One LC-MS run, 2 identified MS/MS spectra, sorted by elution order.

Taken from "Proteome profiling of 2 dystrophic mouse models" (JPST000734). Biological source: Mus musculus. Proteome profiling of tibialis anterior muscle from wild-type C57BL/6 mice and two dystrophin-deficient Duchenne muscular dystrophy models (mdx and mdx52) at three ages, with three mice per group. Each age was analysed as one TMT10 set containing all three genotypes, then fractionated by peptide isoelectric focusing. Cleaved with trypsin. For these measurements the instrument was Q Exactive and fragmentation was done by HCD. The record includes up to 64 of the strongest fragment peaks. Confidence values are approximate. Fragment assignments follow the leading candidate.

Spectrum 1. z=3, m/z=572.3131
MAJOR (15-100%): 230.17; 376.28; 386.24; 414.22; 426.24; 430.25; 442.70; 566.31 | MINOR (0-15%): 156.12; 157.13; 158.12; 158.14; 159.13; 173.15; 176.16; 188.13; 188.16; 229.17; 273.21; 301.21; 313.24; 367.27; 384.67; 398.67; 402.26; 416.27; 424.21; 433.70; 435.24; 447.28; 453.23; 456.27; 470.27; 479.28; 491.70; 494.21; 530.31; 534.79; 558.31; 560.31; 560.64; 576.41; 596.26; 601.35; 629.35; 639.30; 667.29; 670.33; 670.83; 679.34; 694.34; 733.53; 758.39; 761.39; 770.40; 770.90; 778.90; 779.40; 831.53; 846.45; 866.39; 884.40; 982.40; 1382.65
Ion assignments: 230.17: whole tag | 376.28: y(1)+ | 430.25: b(2)+ | 566.31: prec-H2O+++ | 558.31: b(3)+ | 301.21: b(1)+ | 367.27: y(2)++ | 629.35: b(4)+ | 470.27: y(4)-H2O++ | 758.39: b(5)+ | 733.53: y(2)+ | 670.83: b(8)++ isotope | 402.26: a(2)+ | 670.33: b(8)++ | 273.21: a(1)+ | 479.28: y(4)++ | 601.35: a(4)+ | 534.79: y(5)-H2O++ | 435.24: y(3)-NH3++ | 982.40: b(7)+ | 530.31: a(3)+
Candidate peptides: {"(+229.16)-AEQAEADK(+229.16)K(+229.16) with a calcium ion in place of two protons (+37.947 Da) (unlocalised)": 0.90}

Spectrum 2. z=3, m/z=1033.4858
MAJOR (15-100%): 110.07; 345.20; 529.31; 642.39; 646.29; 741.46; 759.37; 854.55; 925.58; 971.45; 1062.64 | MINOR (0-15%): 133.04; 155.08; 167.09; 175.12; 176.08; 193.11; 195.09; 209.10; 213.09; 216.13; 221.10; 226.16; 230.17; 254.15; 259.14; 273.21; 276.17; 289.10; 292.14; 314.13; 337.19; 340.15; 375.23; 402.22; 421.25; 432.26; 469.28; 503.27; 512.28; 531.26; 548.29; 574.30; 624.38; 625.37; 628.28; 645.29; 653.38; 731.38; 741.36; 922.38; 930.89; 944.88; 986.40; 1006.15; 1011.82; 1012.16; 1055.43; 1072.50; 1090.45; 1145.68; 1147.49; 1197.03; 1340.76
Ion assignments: 646.29: b(4)+ | 529.31: y(5)+ | 759.37: b(5)+ | 642.39: y(6)+ | 925.58: y(9)+ | 1062.64: y(10)+ | 110.07: imm H | 741.46: y(7)+ | 854.55: y(8)+ | 345.20: b(1)+ | 971.45: b(7)+ | 230.17: whole tag | 175.12: y(1)+ | 1145.68: y(11)-CH4SO+ | 531.26: b(3)+ | 512.28: y(5)-NH3+ | 155.08: int(PG) | 167.09: int(GH-CO) | 276.17: y(2)+ | 254.15: int(PGV) | 1012.16: prec-CH4SO+++ isotope | 432.26: y(4)+ | 213.09: int(PD) | 731.38: a(5)+ | 259.14: y(2)-NH3+ | 1072.50: b(8)+ | 209.10: int(HA) | 944.88: b(15)++ | 402.22: b(2)+ | 503.27: a(3)+ | 625.37: y(6)-NH3+ | 314.13: int(PDT) | 421.25: int(HALV) | 195.09: int(GH) | 289.10: int(C(+57.02)Q) | 624.38: y(6)-H2O+ | 628.28: b(4)-H2O+ | 133.04: imm C(cam) | 1011.82: prec-CH4SO+++ | 741.36: b(5)-H2O+ | 375.23: y(3)+
Candidate peptides: {"(+229.16)-DGEDLPDTC(+57.02)QSSC(+57.02)GHM(+15.99)HALVLPGVTR at M+1": 0.98}
Modifications: a TMT 6/10/11-plex tag on the N-terminus, carbamidomethylation on C9, carbamidomethylation on C13 and oxidation on M16 | Stretches of unproven order: P6-D7, C9-H15